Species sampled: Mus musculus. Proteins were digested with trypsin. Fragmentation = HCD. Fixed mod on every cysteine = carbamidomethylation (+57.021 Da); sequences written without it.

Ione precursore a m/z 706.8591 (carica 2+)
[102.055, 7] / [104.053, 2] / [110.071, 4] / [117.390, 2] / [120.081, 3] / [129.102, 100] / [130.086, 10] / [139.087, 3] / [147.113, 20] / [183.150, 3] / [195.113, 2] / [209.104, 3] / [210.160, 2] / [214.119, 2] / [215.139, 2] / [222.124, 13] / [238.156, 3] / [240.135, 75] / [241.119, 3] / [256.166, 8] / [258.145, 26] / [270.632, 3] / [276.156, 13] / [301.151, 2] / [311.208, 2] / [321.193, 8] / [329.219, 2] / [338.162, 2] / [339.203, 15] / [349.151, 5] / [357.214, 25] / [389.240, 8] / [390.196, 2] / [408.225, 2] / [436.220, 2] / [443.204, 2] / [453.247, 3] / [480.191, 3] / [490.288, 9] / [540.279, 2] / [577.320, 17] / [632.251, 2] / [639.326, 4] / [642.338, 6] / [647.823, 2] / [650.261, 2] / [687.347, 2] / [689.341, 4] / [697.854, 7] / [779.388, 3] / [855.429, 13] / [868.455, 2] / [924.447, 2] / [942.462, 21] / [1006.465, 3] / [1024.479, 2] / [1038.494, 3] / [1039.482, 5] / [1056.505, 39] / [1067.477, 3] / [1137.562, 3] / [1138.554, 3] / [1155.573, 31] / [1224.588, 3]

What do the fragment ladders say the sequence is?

The precursor is at m/z 706.8591, its charge is 2+, and its neutral mass is 1411.704 Da.

y series from the C-terminal end, starting value H2O + H+ (19.018):
y1 147.113: +128.095 = K
y2 276.156: +129.043 = E
y3 389.240: +113.084 = L/I
y4 490.288: +101.048 = T
y5 577.320: +87.032 = S
y7 855.429: +278.109 = possibly D + Y, or F + M
y8 942.462: +87.033 = S
y9 1056.505: +114.043 = N
y10 1155.573: +99.068 = V
What remains between the final y ion and the whole peptide (MH+)? 257.14 = possibly E + K, or R + T

Reading the b ions from the N-terminus, with a proton (1.007) as the start:
b2 258.145: +257.138 = possibly E + K, or R + T
b3 357.214: +99.069 = V
b? 1024.479: +667.265 = an open gap
b? 1137.562: +113.083 = L/I
Last b ion to whole peptide (MH+, less water): 257.14 = possibly E + K, or R + T

The steps fix <257.138>VNS<278.109>STLEK, where a mass stands for residues that they leave open. Read L as L or I.

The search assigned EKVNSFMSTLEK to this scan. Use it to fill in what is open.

The gap of 257.138 is EK, calculated 257.138.
The gap of 278.109 is FM, calculated 278.109.
The whole peptide comes to 1411.702 Da, against 1411.704 measured.

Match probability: 99%
Peaks accounted for:
- y1, 147.113
- y2, 276.156
- y3, 389.240
- y4, 490.288
- y5, 577.320
- y7, 855.429
- y8, 942.462
- y9, 1056.505
- y10, 1155.573
- y11(2+), 642.338
- b2, 258.145
- b3, 357.214
- b9, 1024.479
- b10, 1137.562
- y1-H2O, 129.102
- y1-NH3, 130.086
- y8-H2O, 924.447
- y9-H2O, 1038.494
- y9-NH3, 1039.482
- y10-NH3, 1138.554
- b2-H2O, 240.135
- b2-NH3, 241.119
- b3-H2O, 339.203
- b4-H2O, 453.247
- b5-H2O, 540.279
- b6-H2O, 687.347
- b9-H2O, 1006.465
- a1, 102.055
- a3, 329.219
- prec-H2O(2+), 697.854
- int. VN, 214.119
- int. TL, 215.139
- int. VNS, 301.151
- int. NSF, 349.151
- int. NSFM, 480.191
- imm M, 104.053
- imm F, 120.081